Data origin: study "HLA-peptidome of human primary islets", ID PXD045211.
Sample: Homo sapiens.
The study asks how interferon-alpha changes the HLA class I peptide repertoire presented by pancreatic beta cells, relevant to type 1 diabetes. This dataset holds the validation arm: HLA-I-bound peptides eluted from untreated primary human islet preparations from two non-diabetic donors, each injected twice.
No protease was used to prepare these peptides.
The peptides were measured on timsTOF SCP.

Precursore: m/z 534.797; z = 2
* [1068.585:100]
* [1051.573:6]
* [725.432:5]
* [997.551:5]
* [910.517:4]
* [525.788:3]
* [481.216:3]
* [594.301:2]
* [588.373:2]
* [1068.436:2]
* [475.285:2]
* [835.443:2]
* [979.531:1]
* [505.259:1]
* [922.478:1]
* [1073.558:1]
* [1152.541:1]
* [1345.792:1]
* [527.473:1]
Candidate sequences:
#1 ASNAHLLQSK	99%
Explained intensity: 91% | Backbone bonds with an ion: 7 of 9 | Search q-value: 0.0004 | Protein: Ras-responsive element-binding protein 1 (RREB1, Q92766) | Organism: Homo sapiens | Precursor neutral mass: 1067.579 Da
Annotated peaks:
* [1068.585:100] "precursor"
* [1051.573:6] "?"
* [725.432:5] "y6"
* [997.551:5] "y9"
* [910.517:4] "y8"
* [525.788:3] "precursor-18^2"
* [481.216:3] "b5"
* [594.301:2] "b6"
* [588.373:2] "y5"
* [1068.436:2] "?"
* [475.285:2] "y4"
* [835.443:2] "b8"
* [979.531:1] "y9-18"
* [505.259:1] "?"
* [922.478:1] "b9"
* [1073.558:1] "?"
* [1152.541:1] "?"
* [1345.792:1] "?"
* [527.473:1] "?"